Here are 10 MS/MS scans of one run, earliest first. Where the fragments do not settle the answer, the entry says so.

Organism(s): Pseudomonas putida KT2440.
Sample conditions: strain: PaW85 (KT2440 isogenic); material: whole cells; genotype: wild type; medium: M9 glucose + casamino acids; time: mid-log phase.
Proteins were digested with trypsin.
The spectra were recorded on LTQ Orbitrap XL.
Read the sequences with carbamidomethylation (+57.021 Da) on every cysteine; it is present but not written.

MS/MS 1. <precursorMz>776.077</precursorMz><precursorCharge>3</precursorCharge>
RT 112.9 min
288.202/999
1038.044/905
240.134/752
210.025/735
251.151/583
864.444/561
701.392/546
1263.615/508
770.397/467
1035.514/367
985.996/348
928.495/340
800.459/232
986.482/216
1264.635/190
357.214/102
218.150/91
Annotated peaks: y2 at 288.202, y6 at 701.392, y7 at 800.459, y19²⁺ at 1038.044, b2 at 251.151
Leading candidate: IHSSIREVSSATEQVNEVALR selected as M+1 (possible)

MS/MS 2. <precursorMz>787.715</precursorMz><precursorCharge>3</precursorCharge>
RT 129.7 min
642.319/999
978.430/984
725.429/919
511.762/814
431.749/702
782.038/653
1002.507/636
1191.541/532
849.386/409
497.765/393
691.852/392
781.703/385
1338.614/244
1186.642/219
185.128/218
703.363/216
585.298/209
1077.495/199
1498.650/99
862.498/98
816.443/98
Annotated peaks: y7 at 849.386, y8 at 978.430, y9 at 1077.495, y10 at 1191.541, y11 at 1338.614, y12 at 1498.650, b7 at 725.429, b8 at 862.498, b8²⁺ at 431.749, b9²⁺ at 511.762, b10²⁺ at 585.298, b11²⁺ at 642.319, b12²⁺ at 691.852, parent-NH3³⁺ at 781.703, internal-AL at 185.128, parent-NH3³⁺ iso1 at 782.038
Leading candidate: RALEVGVHCFNVESTDELER selected as M+1 (probable)
Protein's organism: Pseudomonas putida; Residues the ladder does not order: R1-V7, S14-R20

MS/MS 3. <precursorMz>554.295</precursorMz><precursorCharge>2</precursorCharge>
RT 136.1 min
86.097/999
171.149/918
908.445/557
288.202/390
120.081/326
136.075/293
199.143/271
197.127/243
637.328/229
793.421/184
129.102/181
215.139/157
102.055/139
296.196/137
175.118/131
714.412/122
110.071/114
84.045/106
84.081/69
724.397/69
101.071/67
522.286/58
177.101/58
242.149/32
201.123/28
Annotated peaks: y1 at 175.118, y2 at 288.202, y5 at 637.328, y7 at 793.421, y8 at 908.445, b2 at 199.143, a2 at 171.149, immonium L/I at 86.097, immonium F at 120.081
Leading candidate: VVDGVSFDIR selected as M+1 (confident)
Protein's organism: Pseudomonas putida; Residues the ladder does not order: G4-V5, S6-D8

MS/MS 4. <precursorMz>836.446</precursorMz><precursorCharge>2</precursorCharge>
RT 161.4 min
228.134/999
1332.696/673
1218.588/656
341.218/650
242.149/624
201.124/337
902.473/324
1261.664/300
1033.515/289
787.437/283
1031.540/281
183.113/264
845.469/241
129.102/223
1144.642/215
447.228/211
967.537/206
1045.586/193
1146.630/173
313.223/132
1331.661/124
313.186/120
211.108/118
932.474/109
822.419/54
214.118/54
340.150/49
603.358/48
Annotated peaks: y4 at 447.228, y7 at 787.437, y8 at 902.473, y9 at 1033.515, y11 at 1218.588, y12 at 1331.661, b2 at 228.134, b3 at 341.218, b2-NH3 at 211.108, a3 at 313.223
Leading candidate: LNILGQMN[+0.9840]QVIGQSR (confident)
Protein's organism: Pseudomonas putida; Residues the ladder does not order: L1-N2, G5-Q6, Q9-I11, G12-R15

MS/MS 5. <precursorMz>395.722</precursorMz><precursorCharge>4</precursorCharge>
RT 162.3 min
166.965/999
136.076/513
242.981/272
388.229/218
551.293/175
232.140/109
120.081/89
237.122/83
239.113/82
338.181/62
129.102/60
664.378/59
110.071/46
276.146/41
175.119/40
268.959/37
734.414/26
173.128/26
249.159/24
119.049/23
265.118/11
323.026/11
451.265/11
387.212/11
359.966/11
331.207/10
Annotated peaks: y1 at 175.119, y2 at 232.140, y3 at 331.207, y4 at 388.229, y5 at 551.293, y6 at 664.378, b2 at 239.113, b3 at 338.181, b4 at 451.265, b7-H2O at 734.414, internal-TY-CO at 237.122, internal-TY at 265.118, immonium H at 110.071, immonium Y at 136.076
Leading candidate: HTVISLTYIYGVGR selected as M+1 (confident)
Protein's organism: Pseudomonas putida; Residues the ladder does not order: H1-T2, S5-Y8

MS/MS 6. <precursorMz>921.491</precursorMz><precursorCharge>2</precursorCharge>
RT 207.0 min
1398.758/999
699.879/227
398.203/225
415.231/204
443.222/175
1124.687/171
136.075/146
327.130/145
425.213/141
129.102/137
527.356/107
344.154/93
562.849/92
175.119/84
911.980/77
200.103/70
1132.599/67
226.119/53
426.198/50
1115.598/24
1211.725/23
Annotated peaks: y10 at 1115.598, y13 at 1398.758, y13²⁺ at 699.879, b2 at 200.103, b4 at 344.154, b5 at 443.222, y1-H2O at 129.102, b4-NH3 at 327.130, b5-H2O at 425.213, b5-NH3 at 426.198, a5 at 415.231, parent-H2O²⁺ at 911.980
Leading candidate: QASGVPSVQQALEQALSK selected as M+1 (possible)

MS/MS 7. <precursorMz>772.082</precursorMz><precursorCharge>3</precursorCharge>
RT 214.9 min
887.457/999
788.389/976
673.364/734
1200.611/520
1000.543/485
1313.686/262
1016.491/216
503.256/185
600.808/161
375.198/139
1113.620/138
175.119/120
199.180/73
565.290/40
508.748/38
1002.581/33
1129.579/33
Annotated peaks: y1 at 175.119, y3 at 375.198, y4 at 503.256, y7 at 788.389, y8 at 887.457, y9 at 1000.543, y10 at 1113.620, b10 at 1016.491, b10²⁺ at 508.748, b11 at 1129.579, b11²⁺ at 565.290, b12 at 1200.611, b12²⁺ at 600.808, b13 at 1313.686
Leading candidate: KVGTTGEEVDLALLVDGLQAER selected as M+1 (possible); or KVGTTGEDIDLALLVDGLQAER selected as M+1 (unlikely)
The evidence is split between these peptides.

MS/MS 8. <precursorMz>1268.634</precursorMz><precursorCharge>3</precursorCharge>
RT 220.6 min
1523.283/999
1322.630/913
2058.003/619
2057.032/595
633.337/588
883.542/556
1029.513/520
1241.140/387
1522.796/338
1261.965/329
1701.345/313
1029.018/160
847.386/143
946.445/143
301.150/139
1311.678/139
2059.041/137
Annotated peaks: y18 at 2057.032, y18²⁺ at 1029.018, b7 at 847.386, b8 at 946.445, b11 at 1322.630, y31-NH3²⁺ at 1701.345, b9-H2O at 1029.513, parent-H2O³⁺ at 1261.965
Leading candidate: HDMHVNIVTFQPGGVIPFAETHVMEHGLYVLEGK selected as M+2 (possible)

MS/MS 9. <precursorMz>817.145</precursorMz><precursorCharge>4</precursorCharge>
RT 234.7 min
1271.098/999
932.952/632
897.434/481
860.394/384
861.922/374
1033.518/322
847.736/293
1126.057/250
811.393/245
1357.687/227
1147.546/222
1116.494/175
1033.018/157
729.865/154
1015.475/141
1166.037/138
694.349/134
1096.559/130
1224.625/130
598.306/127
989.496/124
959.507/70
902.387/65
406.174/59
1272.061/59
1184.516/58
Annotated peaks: y8 at 959.507, y9 at 1096.559, y11 at 1224.625, y12²⁺ at 694.349, y13²⁺ at 729.865, y14²⁺ at 811.393, y15²⁺ at 861.922, y16²⁺ at 897.434, y17²⁺ at 932.952, y18²⁺ at 989.496, y19²⁺ at 1033.018, y20²⁺ at 1126.057, b10 at 902.387, b11 at 1015.475, b25²⁺ at 1271.098, b12-NH3 at 1184.516, y19²⁺ iso1 at 1033.518
Leading candidate: AAGLN[+0.9840]GDSNTIWSLAATYAYGAHSFTLAHQR (possible); or AAGLN[+0.9840]GDSNTIWSLAATYAYGAHSFTIAHQR (possible); or AAGLNGDSN[+0.9840]TIWSLAATYAYGAHSFTLAHQR (unlikely)

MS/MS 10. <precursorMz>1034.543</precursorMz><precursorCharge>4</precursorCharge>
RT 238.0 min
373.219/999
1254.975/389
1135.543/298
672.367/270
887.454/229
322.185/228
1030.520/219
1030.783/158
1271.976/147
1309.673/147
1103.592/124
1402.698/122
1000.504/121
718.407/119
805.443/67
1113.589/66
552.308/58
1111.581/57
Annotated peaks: y3 at 373.219, y6 at 672.367, y21²⁺ at 1111.581, b3 at 322.185, b9 at 1000.504, b10 at 1113.589, b18²⁺ at 1030.520
Leading candidate: AHLTDSYVLLKDGEAWLFGSHITPLTTASTHVIADPTR selected as M+1 (possible)